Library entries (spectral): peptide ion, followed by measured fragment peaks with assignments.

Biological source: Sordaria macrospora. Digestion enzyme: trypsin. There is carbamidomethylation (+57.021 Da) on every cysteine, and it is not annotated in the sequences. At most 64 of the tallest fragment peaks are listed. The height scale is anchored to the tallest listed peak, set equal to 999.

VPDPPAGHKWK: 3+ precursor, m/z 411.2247
(98.059 14)
(110.072 28) = H immonium
(126.055 16)
(126.443 12)
(129.102 157) = y1-H2O
(130.086 36) = y1-NH3
(141.102 26)
(147.113 80) = y1
(154.050 11)
(169.133 48) = a2
(185.092 292) = internal PD-CO
(197.129 37) = b2
(213.087 309) = internal PD
(266.152 12) = internal PPA
(294.666 21)
(298.156 11)
(299.676 13) = y4++
(307.508 22) = y8+++
(310.140 13) = internal PDP
(312.155 14) = b3
(315.183 11) = y2-H2O
(323.181 11) = internal GHK
(328.186 13) = y5++
(333.192 77) = y2
(363.178 22) = internal PAGH
(372.197 34)
(378.201 216) = y10+++
(387.707 48)
(396.712 41)
(403.226 39)
(407.193 10) = internal PDPP
(460.229 30) = internal PPAGH
(460.759 999) = y8++
(491.268 50)
(509.262 25) = y9-H2O++
(518.270 38) = y9++
(535.255 12) = internal PDPPAG
(566.799 28) = y10++
(588.323 97) = internal PPAGHK
(655.370 47) = y5
(659.343 30)
(677.353 23) = internal PAGHKW
(724.347 11)
(726.402 58) = y6
(756.389 60)
(774.406 46)
(792.415 74)
(805.439 24)
(823.459 302) = y7
(902.496 301)
(920.510 151) = y8
Chance of being right: 99%